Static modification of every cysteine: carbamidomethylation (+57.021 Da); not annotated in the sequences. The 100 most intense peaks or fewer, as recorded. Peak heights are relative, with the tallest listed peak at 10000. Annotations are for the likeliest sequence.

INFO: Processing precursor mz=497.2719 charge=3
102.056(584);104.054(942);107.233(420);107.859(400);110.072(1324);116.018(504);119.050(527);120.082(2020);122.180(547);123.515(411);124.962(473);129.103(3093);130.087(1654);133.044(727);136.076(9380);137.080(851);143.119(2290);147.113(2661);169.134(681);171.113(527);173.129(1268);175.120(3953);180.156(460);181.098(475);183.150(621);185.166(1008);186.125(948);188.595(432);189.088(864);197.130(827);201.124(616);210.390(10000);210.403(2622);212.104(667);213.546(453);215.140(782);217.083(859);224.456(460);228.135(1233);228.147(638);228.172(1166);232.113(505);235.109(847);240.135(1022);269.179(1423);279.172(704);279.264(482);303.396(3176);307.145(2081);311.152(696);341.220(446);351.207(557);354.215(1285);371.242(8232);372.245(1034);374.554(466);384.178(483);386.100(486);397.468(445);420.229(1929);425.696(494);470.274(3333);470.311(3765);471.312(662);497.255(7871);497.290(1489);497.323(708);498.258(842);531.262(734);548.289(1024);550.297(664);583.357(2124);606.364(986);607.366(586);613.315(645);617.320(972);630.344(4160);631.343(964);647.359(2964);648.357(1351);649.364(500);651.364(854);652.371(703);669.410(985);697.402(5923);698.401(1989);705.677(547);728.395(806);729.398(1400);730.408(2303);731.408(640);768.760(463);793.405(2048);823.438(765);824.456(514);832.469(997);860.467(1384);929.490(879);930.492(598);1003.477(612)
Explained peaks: 175.120 y1, 371.242 y3, 186.125 y3(2+), 470.311 y4, 630.344 y5, 793.405 y6, 228.147 b2, 470.274 b4, 583.357 b5, 697.402 b6, 860.467 b7, 354.215 y3-17, 613.315 y5-17, 1003.477 b8-17, 669.410 a6, 832.469 a7, 102.056 immonium E, 133.044 immonium C(cam), 136.076 immonium Y, 137.080 immonium Y 13C, 372.245 y3 13C, 471.312 y4 13C, 631.343 y5 13C, 698.401 b6 13C
Possible peptides: {"ARIELNYCVPVR": "confident"}
Theoretical neutral mass: 1488.7871 Da
Bonds covered: 8 of 11
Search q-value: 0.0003
Protein: SAM50-like protein CG7639 (CG7639, Q9V784)
Residues: 412-423
Species: Drosophila melanogaster

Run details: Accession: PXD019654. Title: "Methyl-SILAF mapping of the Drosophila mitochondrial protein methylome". Source species: Drosophila melanogaster. Protease: trypsin. Fragmentation technique: HCD.